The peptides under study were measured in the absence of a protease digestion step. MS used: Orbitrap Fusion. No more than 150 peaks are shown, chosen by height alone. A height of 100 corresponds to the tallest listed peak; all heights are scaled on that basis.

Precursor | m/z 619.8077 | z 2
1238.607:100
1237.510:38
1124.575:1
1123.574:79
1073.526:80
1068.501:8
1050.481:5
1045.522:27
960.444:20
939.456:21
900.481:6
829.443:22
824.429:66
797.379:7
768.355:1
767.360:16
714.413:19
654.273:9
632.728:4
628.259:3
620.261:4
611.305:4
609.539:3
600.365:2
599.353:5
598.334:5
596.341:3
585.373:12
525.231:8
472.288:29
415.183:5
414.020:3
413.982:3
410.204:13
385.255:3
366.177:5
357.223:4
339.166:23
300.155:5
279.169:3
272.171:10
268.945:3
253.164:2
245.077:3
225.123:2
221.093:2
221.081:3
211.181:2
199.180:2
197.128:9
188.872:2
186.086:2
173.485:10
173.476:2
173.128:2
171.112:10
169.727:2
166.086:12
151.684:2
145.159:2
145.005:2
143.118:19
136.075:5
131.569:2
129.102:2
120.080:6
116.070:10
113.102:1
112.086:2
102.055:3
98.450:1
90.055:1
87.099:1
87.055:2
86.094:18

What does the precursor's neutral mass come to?
Applying (m/z − 1.00728) × 2 yields 1237.601 Da.

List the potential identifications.
* GLEDPERYLF | 0.99

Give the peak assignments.
1238.607 is precursor, 1073.526 is b9, 824.429 is y6, 939.456 is y7, 960.444 is b8, 143.118 is a2, 86.094 is L/I immonium, 166.086 is y1, 171.112 is b2, 1068.501 is y8, 797.379 is b7, 120.080 is F immonium, 1050.481 is y8-H2O, 415.183 is b4, 136.075 is Y immonium, 300.155 is b3, 598.334 is y4, 279.169 is y2, 102.055 is E immonium, 112.086 is R-NH3 immonium, 87.099 is L/I immonium 13C

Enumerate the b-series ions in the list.
b2, b3, b4, b7, b8 and b9.